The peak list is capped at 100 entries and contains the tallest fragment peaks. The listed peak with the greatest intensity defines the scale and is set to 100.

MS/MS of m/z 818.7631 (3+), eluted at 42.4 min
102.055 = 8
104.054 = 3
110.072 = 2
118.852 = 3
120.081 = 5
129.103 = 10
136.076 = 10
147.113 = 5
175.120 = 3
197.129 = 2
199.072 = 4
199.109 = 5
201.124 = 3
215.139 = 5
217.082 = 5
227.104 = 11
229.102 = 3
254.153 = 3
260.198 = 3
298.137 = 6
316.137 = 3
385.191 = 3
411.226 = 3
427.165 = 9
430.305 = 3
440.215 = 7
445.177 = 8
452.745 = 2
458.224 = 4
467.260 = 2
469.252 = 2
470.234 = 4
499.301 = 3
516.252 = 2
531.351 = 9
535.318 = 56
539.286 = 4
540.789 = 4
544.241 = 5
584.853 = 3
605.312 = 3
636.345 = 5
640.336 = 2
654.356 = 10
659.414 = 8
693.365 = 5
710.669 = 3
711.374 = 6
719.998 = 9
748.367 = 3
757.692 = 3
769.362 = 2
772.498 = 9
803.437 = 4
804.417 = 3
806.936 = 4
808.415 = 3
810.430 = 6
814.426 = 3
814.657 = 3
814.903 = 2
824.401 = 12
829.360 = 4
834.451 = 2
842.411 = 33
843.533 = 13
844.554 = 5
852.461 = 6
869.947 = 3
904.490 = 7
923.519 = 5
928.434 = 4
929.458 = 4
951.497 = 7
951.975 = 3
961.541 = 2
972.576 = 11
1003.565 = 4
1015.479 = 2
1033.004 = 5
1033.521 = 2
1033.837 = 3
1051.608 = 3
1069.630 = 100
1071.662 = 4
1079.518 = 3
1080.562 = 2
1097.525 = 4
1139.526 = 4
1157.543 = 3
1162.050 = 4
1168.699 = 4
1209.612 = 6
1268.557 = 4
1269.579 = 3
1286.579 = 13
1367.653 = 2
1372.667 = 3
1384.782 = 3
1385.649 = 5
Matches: {"ELGASPVGMPMSEVPEALQTGIIK": "99%"}
Modifications: none
Chemical formula: C107H180N26O35S2
Mass error: +5.2 ppm
Share of listed intensity explained: 67%
Backbone bonds with an ion: 16 of 23
Residues the ladder does not order: E1-S5, P6-V7, P10-M11, G21-I22
Fragment annotation: 102.055 is a1+, 104.054 is imm. M, 129.103 is y1-H2O+, 147.113 is y1+, 197.129 is int(PV), 199.072 is int(SE-H2O), 199.109 is int(PE-CO), 215.139 is a2+, 217.082 is int(SE), 227.104 is int(PE), 229.102 is int(MP), 254.153 is int(PVG), 260.198 is y2+, 316.137 is int(PMS), 385.191 is int(PVGM), 411.226 is int(PEAL), 430.305 is y4+, 440.215 is b5-H2O+, 445.177 is int(PMSE), 458.224 is b5+, 531.351 is y5+, 535.318 is y10++, 539.286 is int(PEALQ), 584.853 is y11++, 636.345 is b7-H2O+, 640.336 is int(PEALQT), 654.356 is b7+, 659.414 is y6+, 693.365 is b8-H2O+, 711.374 is b8+, 772.498 is y7+, 806.936 is y15++, 824.401 is b9-H2O+, 842.411 is b9+, 843.533 is y8+, 972.576 is y9+, 1051.608 is y10-H2O+, 1069.630 is y10+, 1139.526 is b12-H2O+, 1157.543 is b12+, 1168.699 is y11+, 1268.557 is b13-H2O+, 1286.579 is b13+, 1367.653 is b14-H2O+, 1384.782 is y13+, 1385.649 is b14+

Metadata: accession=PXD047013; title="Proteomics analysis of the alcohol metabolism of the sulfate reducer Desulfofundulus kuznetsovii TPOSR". Source organism: Desulfofundulus sp. TPOSR. Recorded for this sample: strain: TPOSR (DSM 110707); genome: GCF_011393055.1; material: cells; treatment: lactate (20 mM) as electron donor; time: mid-exponential phase. Peptides were produced with trypsin as the protease. Acquired on Orbitrap Exploris 480 with HCD.